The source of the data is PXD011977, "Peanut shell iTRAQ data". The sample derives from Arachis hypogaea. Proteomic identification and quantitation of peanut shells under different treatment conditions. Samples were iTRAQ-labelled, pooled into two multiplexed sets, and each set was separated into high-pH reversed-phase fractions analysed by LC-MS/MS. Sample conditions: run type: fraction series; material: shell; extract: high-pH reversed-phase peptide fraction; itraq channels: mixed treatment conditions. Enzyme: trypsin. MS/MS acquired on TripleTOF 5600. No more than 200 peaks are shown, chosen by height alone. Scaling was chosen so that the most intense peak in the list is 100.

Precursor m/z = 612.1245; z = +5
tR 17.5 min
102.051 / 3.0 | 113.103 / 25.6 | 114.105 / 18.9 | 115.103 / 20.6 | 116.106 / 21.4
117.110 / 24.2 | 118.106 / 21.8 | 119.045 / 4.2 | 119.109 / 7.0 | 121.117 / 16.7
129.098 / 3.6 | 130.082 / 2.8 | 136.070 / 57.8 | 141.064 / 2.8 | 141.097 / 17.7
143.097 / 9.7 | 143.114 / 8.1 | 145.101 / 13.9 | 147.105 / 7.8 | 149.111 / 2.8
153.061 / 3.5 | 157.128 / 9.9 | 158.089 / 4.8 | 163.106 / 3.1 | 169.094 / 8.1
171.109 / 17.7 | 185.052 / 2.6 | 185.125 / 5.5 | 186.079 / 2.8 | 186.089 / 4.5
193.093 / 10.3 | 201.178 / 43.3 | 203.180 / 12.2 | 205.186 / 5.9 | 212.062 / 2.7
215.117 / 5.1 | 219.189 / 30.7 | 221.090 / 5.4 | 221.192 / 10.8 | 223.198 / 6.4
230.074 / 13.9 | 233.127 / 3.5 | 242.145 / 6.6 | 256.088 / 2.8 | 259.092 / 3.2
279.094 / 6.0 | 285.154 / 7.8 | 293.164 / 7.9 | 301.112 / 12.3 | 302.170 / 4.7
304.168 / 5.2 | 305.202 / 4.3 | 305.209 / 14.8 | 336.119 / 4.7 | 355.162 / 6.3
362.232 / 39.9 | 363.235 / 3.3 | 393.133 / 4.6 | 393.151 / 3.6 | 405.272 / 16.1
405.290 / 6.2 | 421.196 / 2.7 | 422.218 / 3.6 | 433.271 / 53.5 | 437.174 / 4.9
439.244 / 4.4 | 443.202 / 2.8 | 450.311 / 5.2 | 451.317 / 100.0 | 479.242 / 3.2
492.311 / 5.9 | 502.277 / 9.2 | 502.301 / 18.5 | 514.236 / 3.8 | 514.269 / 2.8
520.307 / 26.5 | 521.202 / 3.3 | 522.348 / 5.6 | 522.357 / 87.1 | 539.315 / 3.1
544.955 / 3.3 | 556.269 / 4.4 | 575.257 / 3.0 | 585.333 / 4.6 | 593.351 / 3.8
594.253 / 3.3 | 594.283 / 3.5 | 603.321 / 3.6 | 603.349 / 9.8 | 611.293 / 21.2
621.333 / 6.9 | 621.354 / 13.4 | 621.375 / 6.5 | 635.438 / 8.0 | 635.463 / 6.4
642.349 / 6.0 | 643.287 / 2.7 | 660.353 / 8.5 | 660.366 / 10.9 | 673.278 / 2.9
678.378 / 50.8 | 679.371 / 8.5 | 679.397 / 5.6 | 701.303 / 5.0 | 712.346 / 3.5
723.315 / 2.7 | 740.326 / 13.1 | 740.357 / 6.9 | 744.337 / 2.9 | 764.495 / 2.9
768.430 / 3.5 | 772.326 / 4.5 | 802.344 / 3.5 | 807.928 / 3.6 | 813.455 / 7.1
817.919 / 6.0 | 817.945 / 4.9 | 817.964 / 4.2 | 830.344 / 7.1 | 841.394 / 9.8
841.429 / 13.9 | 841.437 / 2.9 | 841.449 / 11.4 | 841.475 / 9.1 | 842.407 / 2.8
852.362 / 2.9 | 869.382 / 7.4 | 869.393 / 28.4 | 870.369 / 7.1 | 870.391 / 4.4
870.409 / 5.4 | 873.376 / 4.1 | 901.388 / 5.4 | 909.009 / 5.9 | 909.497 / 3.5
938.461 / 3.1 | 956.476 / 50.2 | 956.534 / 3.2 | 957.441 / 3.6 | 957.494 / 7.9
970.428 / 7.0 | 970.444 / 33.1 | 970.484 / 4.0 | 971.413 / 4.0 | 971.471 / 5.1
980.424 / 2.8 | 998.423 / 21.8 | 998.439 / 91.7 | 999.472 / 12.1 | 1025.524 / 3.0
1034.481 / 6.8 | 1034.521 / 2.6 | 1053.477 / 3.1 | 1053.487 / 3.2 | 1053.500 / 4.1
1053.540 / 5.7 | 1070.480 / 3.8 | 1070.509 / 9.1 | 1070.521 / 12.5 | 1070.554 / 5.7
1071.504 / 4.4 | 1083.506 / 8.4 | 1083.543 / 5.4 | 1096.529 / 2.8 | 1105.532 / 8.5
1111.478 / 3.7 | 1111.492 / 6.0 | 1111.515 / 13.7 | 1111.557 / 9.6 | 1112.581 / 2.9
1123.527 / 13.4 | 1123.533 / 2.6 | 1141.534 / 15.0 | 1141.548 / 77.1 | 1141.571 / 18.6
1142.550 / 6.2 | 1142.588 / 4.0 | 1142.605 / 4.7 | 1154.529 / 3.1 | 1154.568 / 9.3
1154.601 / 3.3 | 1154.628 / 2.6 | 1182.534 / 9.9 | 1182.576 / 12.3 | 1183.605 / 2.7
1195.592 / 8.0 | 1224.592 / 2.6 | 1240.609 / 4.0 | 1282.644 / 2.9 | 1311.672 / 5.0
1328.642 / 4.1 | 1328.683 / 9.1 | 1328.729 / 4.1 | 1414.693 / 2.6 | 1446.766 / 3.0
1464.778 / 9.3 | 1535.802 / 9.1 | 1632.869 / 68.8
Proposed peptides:
- [iTRAQ8plex]-GASTGYDNAVALPAGGRGDEEELAK[iTRAQ8plex]	0.99
Formula: C116[13C]14H210N36[15N]2O46
Bonds covered: 18 of 24
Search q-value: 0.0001
Precursor neutral mass: 3055.586 Da
Residues the ladder does not order: G15-E21
Interpreted peaks:
y1 451.32
y2 522.36
y3 635.44
y4 764.50
y11 1464.78
y12 1535.80
y13 1632.87
y13^3 544.96
y15^2 909.01
b1 362.23
b2 433.27
b3 520.31
b4 621.35
b5 678.38
b6 841.43
b7 956.48
b8 1070.51
b9 1141.55
b10 1240.61
b11 1311.67
y11-H2O 1446.77
y13-H2O^2 807.93
b3-H2O 502.30
b4-H2O 603.35
b5-H2O 660.37
b7-H2O 938.46
b8-NH3 1053.49
b9-H2O 1123.53
a2 405.27
a3 492.31
int(NA) 186.09
int(EE) 259.09
int(GYD) 336.12
int(PAGGR) 439.24
tag reporter 113.10
tag reporter 114.11
tag reporter 115.10
tag reporter 116.11
tag reporter 117.11
tag reporter 118.11
tag reporter 119.11
tag reporter 121.12
b1+i 363.24
b8+i 1071.50
b9+i 1142.55